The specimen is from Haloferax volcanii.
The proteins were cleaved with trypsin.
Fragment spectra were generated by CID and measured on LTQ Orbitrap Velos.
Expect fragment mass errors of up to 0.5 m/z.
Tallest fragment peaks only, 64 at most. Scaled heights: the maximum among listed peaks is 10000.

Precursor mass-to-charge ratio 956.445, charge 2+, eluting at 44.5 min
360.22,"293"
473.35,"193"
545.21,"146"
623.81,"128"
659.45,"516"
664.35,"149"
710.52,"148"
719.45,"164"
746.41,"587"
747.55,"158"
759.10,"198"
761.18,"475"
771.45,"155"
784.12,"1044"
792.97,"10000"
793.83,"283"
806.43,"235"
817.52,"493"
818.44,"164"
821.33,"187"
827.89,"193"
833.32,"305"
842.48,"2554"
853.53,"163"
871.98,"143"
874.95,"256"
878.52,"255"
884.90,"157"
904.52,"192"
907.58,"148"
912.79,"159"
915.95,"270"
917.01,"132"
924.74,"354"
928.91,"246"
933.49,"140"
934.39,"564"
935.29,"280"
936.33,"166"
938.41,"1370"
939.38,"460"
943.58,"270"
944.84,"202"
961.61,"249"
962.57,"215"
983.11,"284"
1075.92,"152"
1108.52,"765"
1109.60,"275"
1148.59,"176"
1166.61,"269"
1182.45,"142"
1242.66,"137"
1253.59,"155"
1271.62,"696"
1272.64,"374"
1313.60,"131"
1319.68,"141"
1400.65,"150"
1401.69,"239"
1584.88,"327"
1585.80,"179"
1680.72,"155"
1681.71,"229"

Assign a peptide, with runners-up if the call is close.
1. IDVPSEYM(+15.99)GSASGEIQGR (prob. 99%)

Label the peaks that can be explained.
360.22 y3
473.35 y4
659.45 y6
746.41 y7
747.55 y7 M+1
784.12 y15-H2O^2
792.97 y15^2
817.52 y8
818.44 y8 M+1
842.48 y16^2
943.58 y10-H2O
961.61 y10
1108.52 y11
1109.60 y11 M+1
1148.59 b11-H2O
1166.61 b11
1271.62 y12
1272.64 y12 M+1
1584.88 y15
1585.80 y15 M+1

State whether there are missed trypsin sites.
Zero.

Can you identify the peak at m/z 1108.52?
At m/z 1108.52: y11, corresponding to the last 11 residues (MGSASGEIQGR), charge 1+.

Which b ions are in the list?
b11.